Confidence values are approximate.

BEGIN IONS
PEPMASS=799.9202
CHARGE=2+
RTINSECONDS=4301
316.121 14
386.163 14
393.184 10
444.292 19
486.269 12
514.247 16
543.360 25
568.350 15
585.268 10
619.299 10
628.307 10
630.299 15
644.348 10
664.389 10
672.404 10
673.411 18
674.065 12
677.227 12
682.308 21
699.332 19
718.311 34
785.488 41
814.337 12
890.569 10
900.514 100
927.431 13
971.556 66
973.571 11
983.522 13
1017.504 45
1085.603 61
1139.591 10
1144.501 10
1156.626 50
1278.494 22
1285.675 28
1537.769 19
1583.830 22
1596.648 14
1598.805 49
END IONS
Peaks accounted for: y3 at 444.292 | y4 at 543.360 | y5 at 672.404 | y6 at 785.488 | y7 at 900.514 | y8 at 971.556 | y9 at 1085.603 | y10 at 1156.626 | y11 at 1285.675 | b5 at 514.247 | b7 at 699.332 | b9 at 927.431 | y10-NH3 at 1139.591 | b7-NH3 at 682.308
Candidates, best first:
- ALEEANADLEVK[Formyl]IR, 0.90
Mods: formylation on K12
Calculated mass: 1597.8312 Da
Share of listed intensity explained: 52%
Bonds covered: 9 of 13
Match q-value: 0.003
Measured neutral mass: 1597.826 Da

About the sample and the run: This one is from Homo sapiens. Experimental condition: material: esophageal biopsy. The peptides come from proteins digested with trypsin. Acquisition instrument: timsTOF Pro 2.